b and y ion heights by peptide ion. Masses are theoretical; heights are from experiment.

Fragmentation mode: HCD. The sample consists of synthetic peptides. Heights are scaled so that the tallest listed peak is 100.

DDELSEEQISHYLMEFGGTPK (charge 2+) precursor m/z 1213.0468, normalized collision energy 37
(244.166,100) y(2) | (360.104,76) b(3) | (231.061,48) b(2) | (147.113,24) y(1) |
(473.188,15) b(4) | (866.408,14) y(8) | (979.492,14) y(9) | (560.220,10) b(5) |
(735.367,10) y(7) | (606.325,9) y(6) | (345.213,7) y(3) | (459.256,7) y(5) |
(1142.555,7) y(10) | (1366.646,7) y(12) | (818.305,6) b(7) | (1279.614,6) y(11) |
(1446.602,5) b(12)

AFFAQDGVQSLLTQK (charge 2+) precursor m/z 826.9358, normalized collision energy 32
(219.113,100) b(2) | (366.181,77) b(3) | (1088.595,62) y(10) | (376.219,58) y(3) |
(973.568,48) y(9) | (689.419,39) y(6) | (489.303,37) y(4) | (817.478,36) y(7) |
(1287.690,31) y(12) | (1216.653,28) y(11) | (437.218,21) b(4) | (275.171,14) y(2) |
(602.387,14) y(5) | (147.113,12) y(1) | (1434.759,10) y(13) | (916.546,9) y(8) |
(565.277,5) b(5) | (608.830,4) y(11)²⁺ | (680.304,4) b(6) | (836.394,4) b(8) |
(644.349,2) y(12)²⁺ | (717.883,2) y(13)²⁺ | (737.325,2) b(7) | (964.452,2) b(9) |
(1051.484,1) b(10)

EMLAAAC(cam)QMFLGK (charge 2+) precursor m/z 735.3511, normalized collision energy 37
(261.090,100) b(2) | (204.134,60) y(2) | (464.287,44) y(4) | (317.218,35) y(3) |
(1025.491,35) y(9) | (147.113,34) y(1) | (954.454,33) y(8) | (883.416,29) y(7) |
(595.327,26) y(5) | (1096.528,25) y(10) | (374.174,19) b(3) | (723.386,13) y(6) |
(1209.612,4) y(11) | (516.249,3) b(5)

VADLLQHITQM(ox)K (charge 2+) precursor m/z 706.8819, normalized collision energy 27
(773.397,100) y(6) | (286.140,90) b(3) | (621.829,90) y(10)²⁺ | (901.456,88) y(7) |
(523.254,81) y(4) | (564.316,74) y(9)²⁺ | (890.509,66) b(8) | (657.348,64) y(11)²⁺ |
(399.224,62) b(4) | (1014.540,59) y(8) | (777.425,52) b(7) | (512.308,48) b(5) |
(636.339,44) y(5) | (294.148,38) y(2) | (991.557,32) b(9) | (1119.616,32) b(10) |
(640.366,25) b(6) | (147.113,23) y(1) | (1266.651,21) b(11) | (422.207,20) y(3) |
(1242.651,19) y(10) | (507.774,18) y(8)²⁺ | (171.113,17) b(2) | (1127.624,9) y(9) |
(633.829,7) b(11)²⁺ | (560.311,5) b(10)²⁺ | (496.282,4) b(9)²⁺ | (451.232,3) y(7)²⁺

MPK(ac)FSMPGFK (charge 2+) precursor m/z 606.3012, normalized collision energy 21
(540.781,100) y(9)²⁺ | (492.255,24) y(8)²⁺ | (813.396,21) y(7) | (399.206,19) b(3) |
(448.255,17) y(4) | (983.502,15) y(8) | (666.328,14) y(6) | (1080.555,14) y(9) |
(147.113,11) y(1) | (546.274,8) b(4) | (764.347,8) b(6) | (229.101,4) b(2) |
(918.421,4) b(8) | (1065.490,4) b(9) | (579.296,3) y(5) | (633.307,3) b(5) |
(351.203,1) y(3)

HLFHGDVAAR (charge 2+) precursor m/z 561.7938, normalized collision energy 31
(872.437,100) y(8) | (251.150,60) b(2) | (725.369,39) y(7) | (588.310,21) y(6) |
(416.262,17) y(4) | (985.521,16) y(9) | (493.264,15) y(9)²⁺ | (363.188,14) y(7)²⁺ |
(398.219,10) b(3) | (436.722,9) y(8)²⁺ | (175.119,8) y(1) | (707.326,5) b(6) |
(317.193,2) y(3) | (531.289,2) y(5) | (535.278,2) b(4) | (948.469,1) b(9)

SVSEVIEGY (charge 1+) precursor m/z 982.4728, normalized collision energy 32
(403.182,100) b(4) | (187.108,51) b(2) | (502.251,47) b(5) | (274.140,22) b(3) |
(182.081,14) y(1) | (368.145,11) y(3) | (239.103,8) y(2) | (481.229,5) y(4) |
(615.335,5) b(6) | (580.298,1) y(5)

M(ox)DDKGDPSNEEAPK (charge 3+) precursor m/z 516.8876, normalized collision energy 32
(244.166,100) y(2) | (678.240,82) b(6) | (687.331,80) y(6) | (436.211,67) y(8)²⁺ |
(573.288,45) y(5) | (774.363,45) y(7) | (871.416,42) y(8) | (315.203,40) y(3) |
(444.245,31) y(4) | (339.624,22) b(6)²⁺ | (388.150,21) b(7)²⁺ | (701.310,16) y(13)²⁺ |
(643.797,14) y(12)²⁺ | (147.113,13) y(1) | (431.666,10) b(8)²⁺ | (862.325,10) b(8) |
(263.070,9) b(2) | (1043.464,8) y(10) | (378.097,6) b(3) | (488.687,5) b(9)²⁺ |
(563.213,5) b(5) | (344.169,4) y(6)²⁺ | (976.368,4) b(9) | (506.192,3) b(4) |
(282.110,2) b(5)²⁺ | (617.730,2) b(11)²⁺ | (986.443,1) y(9) | (1105.410,1) b(10)

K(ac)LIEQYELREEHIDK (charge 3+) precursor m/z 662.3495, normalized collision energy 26
(851.426,100) y(13)²⁺ | (794.884,35) y(12)²⁺ | (907.968,19) y(14)²⁺ | (284.197,18) b(2) |
(730.362,9) y(11)²⁺ | (397.281,6) b(3) | (805.912,5) b(12)²⁺ | (262.140,4) y(2) |
(666.333,4) y(10)²⁺ | (520.280,3) y(8)²⁺ | (919.968,3) b(14)²⁺ | (147.113,2) y(1) |
(375.224,2) y(3) | (512.283,2) y(4) | (862.454,1) b(13)²⁺

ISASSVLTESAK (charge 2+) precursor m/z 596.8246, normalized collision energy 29
(992.526,100) y(10) | (1079.558,95) y(11) | (921.489,65) y(9) | (201.123,56) b(2) |
(648.356,52) y(6) | (834.457,50) y(8) | (747.425,30) y(7) | (535.272,21) y(5) |
(359.193,10) b(4) | (305.182,8) y(3) | (147.113,7) y(1) | (434.225,5) y(4) |
(218.150,4) y(2) | (272.160,4) b(3) | (975.499,3) b(10)

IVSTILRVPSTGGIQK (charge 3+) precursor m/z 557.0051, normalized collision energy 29
(728.928,100) y(14)²⁺ | (778.462,13) y(15)²⁺ | (213.160,12) b(2) | (578.346,8) y(11)²⁺ |
(685.412,8) y(13)²⁺ | (634.888,6) y(12)²⁺ | (787.431,4) y(8) | (147.113,2) y(1) |
(275.171,2) y(2) | (521.804,1) y(10)²⁺ | (886.499,1) y(9)

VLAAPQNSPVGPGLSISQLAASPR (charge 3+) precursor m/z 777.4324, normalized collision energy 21
(359.204,100) y(3) | (829.453,100) y(8) | (501.278,73) y(5) | (742.421,60) y(7) |
(272.172,53) y(2) | (355.234,53) b(4) | (430.241,53) y(4) | (988.532,53) y(20)²⁺ |
(677.378,47) y(14)²⁺ | (977.541,47) b(10) | (1029.569,47) y(10) | (284.197,33) b(3) |
(614.362,33) y(6) | (648.867,33) y(13)²⁺ | (781.420,33) b(8) | (942.537,27) y(9) |
(1034.563,27) b(11) | (213.160,20) b(2) | (775.438,20) y(16)²⁺ | (694.388,13) b(7) |
(818.954,13) y(17)²⁺ | (1188.637,13) b(13) | (1301.721,13) b(14) | (415.230,7) y(8)²⁺ |
(580.345,7) b(6) | (1024.050,7) y(21)²⁺ | (1059.569,7) y(22)²⁺

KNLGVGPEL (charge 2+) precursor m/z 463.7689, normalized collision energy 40
(132.102,100) y(1) | (569.341,78) b(6) | (413.251,31) b(4) | (512.319,27) b(5) |
(358.197,24) y(3) | (356.229,23) b(3) | (415.219,11) y(4) | (795.436,7) b(8) |
(261.145,5) y(2) | (666.393,2) b(7)